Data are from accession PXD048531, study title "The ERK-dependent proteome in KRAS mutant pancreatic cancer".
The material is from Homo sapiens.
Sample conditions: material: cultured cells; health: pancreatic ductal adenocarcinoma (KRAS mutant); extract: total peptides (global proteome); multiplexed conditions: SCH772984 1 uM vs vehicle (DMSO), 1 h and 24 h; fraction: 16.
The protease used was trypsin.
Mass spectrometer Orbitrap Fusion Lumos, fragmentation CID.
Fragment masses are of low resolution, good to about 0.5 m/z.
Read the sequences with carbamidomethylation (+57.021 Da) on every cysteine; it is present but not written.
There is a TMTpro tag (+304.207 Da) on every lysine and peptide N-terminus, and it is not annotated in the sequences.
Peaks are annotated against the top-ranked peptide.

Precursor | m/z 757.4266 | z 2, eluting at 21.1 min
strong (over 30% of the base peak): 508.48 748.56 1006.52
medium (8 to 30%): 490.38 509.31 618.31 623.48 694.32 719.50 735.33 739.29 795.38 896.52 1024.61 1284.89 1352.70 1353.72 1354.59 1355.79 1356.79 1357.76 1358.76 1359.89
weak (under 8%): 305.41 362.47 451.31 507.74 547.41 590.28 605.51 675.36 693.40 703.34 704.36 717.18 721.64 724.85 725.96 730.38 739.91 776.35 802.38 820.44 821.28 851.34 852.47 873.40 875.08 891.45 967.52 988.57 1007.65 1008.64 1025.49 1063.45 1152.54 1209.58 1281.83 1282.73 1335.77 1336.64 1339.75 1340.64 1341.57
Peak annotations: y1 +K (451.31); y2 +G (508.48); y3 +D (623.48); y4 +A (694.32); y5 +T (795.38); y6 +T (896.52); y7 +A (967.52); y8 +G (1024.61); y9 +Q (1152.54); b1 +G (362.47); b2 +Q (490.38); b3 +G (547.41); b4 +A (618.31); b5 +T (719.50); b6 +T (820.44); b7 +A (891.45); b8 +D (1006.52); b9 +G (1063.45); y3-H2O (605.51); b7-H2O (873.40); b8-H2O (988.57); a4 (590.28); prec-H2O++ (748.56); y2 13C (509.31); b6 13C (821.28); y8 13C (1025.49)
Sequences that fit:
1) GQGATTADGK, probability 0.99
Mods: only the fixed ones
Formula: C51[13C]14H110N14[15N]4O22
Precursor error: -0.4 ppm
Matched intensity: 63%
Bond coverage: 9 of 9
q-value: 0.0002
Source protein: Transcription initiation factor TFIID subunit 6 (TAF6, P49848)
Measured neutral mass: 1512.839 Da